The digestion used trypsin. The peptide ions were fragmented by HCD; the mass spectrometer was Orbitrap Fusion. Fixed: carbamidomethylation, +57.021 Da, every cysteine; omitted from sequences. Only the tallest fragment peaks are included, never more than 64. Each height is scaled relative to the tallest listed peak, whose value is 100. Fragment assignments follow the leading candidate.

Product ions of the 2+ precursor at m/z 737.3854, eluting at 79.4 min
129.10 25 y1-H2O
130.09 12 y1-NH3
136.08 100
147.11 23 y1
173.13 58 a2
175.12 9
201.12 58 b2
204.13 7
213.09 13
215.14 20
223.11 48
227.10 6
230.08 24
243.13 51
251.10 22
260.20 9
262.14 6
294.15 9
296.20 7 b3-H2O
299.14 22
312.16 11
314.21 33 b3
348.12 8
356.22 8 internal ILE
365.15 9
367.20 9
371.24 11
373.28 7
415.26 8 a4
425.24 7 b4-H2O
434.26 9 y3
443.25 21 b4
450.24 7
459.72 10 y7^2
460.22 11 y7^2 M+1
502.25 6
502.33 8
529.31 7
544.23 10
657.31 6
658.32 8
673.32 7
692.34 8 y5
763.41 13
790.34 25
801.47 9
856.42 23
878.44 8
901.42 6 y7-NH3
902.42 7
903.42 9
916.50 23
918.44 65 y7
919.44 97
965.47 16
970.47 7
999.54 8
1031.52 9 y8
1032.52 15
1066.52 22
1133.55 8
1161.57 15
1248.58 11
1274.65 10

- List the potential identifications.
  - SILEIPEEEMRK [secure, 99%]

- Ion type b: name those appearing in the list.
  b2, b3 and b4.